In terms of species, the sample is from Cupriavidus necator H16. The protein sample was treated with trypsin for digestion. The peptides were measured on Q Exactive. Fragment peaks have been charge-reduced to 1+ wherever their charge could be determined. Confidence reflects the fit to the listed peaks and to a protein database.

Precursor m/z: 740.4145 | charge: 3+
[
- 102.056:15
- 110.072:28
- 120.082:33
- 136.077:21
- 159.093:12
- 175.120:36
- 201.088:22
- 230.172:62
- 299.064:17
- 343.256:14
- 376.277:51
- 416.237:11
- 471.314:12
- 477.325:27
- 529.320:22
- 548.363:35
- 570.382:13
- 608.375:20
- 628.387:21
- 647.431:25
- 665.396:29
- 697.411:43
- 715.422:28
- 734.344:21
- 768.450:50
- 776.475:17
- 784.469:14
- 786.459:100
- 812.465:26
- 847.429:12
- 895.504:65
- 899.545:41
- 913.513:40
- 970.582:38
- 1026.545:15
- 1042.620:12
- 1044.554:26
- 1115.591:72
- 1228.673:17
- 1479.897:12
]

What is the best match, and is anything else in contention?
(+229.16)-AGLHGFTM(+15.99)ALAQEVATK(+229.16) (confident, 99%)

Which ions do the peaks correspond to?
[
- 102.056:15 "imm(E)"
- 110.072:28 "imm(H)"
- 120.082:33 "imm(F)"
- 136.077:21 "?"
- 159.093:12 "?"
- 175.120:36 "?"
- 201.088:22 "?"
- 230.172:62 "cleaved tag"
- 299.064:17 "?"
- 343.256:14 "?"
- 376.277:51 "y(1)"
- 416.237:11 "?"
- 471.314:12 "b(3)"
- 477.325:27 "y(2)"
- 529.320:22 "?"
- 548.363:35 "y(3)"
- 570.382:13 "?"
- 608.375:20 "b(4)"
- 628.387:21 "?"
- 647.431:25 "y(4)"
- 665.396:29 "b(5)"
- 697.411:43 "?"
- 715.422:28 "?"
- 734.344:21 "?"
- 768.450:50 "?"
- 776.475:17 "y(5)"
- 784.469:14 "a(6)"
- 786.459:100 "?"
- 812.465:26 "b(6)"
- 847.429:12 "?"
- 895.504:65 "b(7)-H2O"
- 899.545:41 "?"
- 913.513:40 "b(7)"
- 970.582:38 "?"
- 1026.545:15 "?"
- 1042.620:12 "?"
- 1044.554:26 "?"
- 1115.591:72 "?"
- 1228.673:17 "?"
- 1479.897:12 "?"
]

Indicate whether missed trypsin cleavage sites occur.
There are none.

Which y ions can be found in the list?
y1, y2, y3, y4 and y5.